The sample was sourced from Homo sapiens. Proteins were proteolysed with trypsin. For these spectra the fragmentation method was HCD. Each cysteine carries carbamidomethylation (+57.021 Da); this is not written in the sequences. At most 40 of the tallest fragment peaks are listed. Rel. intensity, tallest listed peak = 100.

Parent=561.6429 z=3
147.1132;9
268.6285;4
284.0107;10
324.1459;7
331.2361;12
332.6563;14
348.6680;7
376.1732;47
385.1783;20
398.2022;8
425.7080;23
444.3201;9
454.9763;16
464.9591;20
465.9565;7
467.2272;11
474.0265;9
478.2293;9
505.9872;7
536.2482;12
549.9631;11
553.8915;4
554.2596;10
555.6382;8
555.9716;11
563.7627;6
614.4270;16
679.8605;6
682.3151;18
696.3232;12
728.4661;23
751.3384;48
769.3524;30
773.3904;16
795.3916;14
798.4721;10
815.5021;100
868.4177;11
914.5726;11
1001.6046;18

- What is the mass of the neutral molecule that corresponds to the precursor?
  Take the m/z, subtract 1.00728, multiply what remains by 3, and you get 1681.907 Da.

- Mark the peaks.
  147.1132 (y1) | 268.6285 (b5-H2O++) | 331.2361 (y3) | 332.6563 (b6-H2O++) | 376.1732 (b7-H2O++) | 385.1783 (b7++) | 425.7080 (b8-H2O++) | 444.3201 (y4) | 467.2272 (b4) | 478.2293 (b9++) | 536.2482 (b5-H2O) | 554.2596 (b5) | 555.6382 (precursor-H2O+++) | 555.9716 (precursor-NH3+++) | 563.7627 (b11++) | 614.4270 (y6) | 682.3151 (b6) | 728.4661 (y7) | 751.3384 (b7-H2O) | 769.3524 (b7) | 798.4721 (y8-NH3) | 815.5021 (y8) | 868.4177 (b8) | 914.5726 (y9) | 1001.6046 (y10)

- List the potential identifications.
  HTDISQSVSNGLIAIK - 99%

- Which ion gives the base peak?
  Assignment for m/z 815.5021: y8, i.e. the last 8 residues (SNGLIAIK), charge 1+.

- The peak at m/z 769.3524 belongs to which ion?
  The ion b7 accounts for m/z 769.3524: the first 7 residues (HTDISQS), charge 1+.

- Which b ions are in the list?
  b4, b5, b6, b7, b8, b9 and b11.

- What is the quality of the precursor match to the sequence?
  Expected m/z 561.6406; deviation +4.1 ppm.